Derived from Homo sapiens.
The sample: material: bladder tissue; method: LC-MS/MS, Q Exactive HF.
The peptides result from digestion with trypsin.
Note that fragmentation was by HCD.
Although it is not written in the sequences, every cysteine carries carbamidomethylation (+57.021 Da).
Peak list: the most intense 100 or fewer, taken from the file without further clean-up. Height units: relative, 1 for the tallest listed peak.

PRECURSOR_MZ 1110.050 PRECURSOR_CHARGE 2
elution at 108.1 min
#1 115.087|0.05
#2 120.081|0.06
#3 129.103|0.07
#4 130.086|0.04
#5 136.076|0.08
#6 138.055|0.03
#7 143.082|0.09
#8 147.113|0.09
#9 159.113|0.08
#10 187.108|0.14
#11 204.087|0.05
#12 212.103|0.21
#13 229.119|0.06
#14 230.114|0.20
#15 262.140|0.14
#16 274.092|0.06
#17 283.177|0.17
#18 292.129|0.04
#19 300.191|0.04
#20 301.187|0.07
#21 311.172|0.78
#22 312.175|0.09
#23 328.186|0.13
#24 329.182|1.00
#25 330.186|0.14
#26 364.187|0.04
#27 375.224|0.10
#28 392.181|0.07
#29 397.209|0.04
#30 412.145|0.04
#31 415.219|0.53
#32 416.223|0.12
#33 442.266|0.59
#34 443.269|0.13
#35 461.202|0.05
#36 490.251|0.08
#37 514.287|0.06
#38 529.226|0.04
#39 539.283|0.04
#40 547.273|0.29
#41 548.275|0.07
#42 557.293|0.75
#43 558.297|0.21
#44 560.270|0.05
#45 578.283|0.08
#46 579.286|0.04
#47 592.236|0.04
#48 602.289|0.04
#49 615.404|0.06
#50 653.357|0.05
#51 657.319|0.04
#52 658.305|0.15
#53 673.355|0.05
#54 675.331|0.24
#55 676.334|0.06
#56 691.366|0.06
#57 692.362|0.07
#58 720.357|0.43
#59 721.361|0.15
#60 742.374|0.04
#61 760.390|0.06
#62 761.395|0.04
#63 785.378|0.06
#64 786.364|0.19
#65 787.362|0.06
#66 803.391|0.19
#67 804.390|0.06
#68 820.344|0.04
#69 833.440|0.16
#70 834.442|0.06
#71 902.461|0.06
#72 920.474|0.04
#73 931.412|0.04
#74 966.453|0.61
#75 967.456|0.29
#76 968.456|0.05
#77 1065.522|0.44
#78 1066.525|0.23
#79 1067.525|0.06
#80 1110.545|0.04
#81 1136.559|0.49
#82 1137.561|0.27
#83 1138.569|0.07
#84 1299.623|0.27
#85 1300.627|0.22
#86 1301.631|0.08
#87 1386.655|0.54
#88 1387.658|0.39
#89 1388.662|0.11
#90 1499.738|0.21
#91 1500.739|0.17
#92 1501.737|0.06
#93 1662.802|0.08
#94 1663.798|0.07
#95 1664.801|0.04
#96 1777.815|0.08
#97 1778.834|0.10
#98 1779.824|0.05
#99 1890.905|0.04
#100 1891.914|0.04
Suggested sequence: [Carbamyl]-VSVLDYLSYAVYQQGDLDK (confidence 99%)
Formula: C100H151N23O34
Theoretical neutral mass: 2218.0794 Da
Organism: Homo sapiens
Observed mass: 2218.085 Da
Stretches of unproven order: none
Peak identities:
a1+: 115.09
y1-H2O+: 129.10
y1-NH3+: 130.09
Y immonium: 136.08
b1+: 143.08
y1+: 147.11
SV-CO internal: 159.11
SV internal: 187.11
b2-H2O+: 212.10
LD internal: 229.12
b2+: 230.11
y2+: 262.14
YQ internal: 292.13
SVL internal: 300.19
a3+: 301.19
b3-H2O+: 311.17
b3-H2O+ isotope: 312.18
VLD internal: 328.19
b3+: 329.18
b3+ isotope: 330.19
YLS internal: 364.19
y3+: 375.22
LDY internal: 392.18
SVLD internal: 415.22
SVLD internal isotope: 416.22
b4+: 442.27
b4+ isotope: 443.27
y4+: 490.25
b5-H2O+: 539.28
y5+: 547.27
y5+ isotope: 548.28
b5+: 557.29
b5+ isotope: 558.30
y10-NH3++: 560.27
y6-H2O+: 657.32
y6-NH3+: 658.31
y6+: 675.33
y6+ isotope: 676.33
a6+: 692.36
b6+: 720.36
b6+ isotope: 721.36
y7-H2O+: 785.38
y7-NH3+: 786.36
y7-NH3+ isotope: 787.36
y7+: 803.39
y7+ isotope: 804.39
b7+: 833.44
b7+ isotope: 834.44
b8-H2O+: 902.46
b8+: 920.47
y8+: 966.45
y8+ isotope: 967.46
y8+ 2nd isotope: 968.46
y9+: 1065.52
y9+ isotope: 1066.53
y9+ 2nd isotope: 1067.53
y10+: 1136.56
y10+ isotope: 1137.56
y10+ 2nd isotope: 1138.57
y11+: 1299.62
y11+ isotope: 1300.63
y11+ 2nd isotope: 1301.63
y12+: 1386.66
y12+ isotope: 1387.66
y12+ 2nd isotope: 1388.66
y13+: 1499.74
y13+ isotope: 1500.74
y13+ 2nd isotope: 1501.74
y14+: 1662.80
y14+ isotope: 1663.80
y14+ 2nd isotope: 1664.80
y15+: 1777.82
y16+: 1890.91
y16+ isotope: 1891.91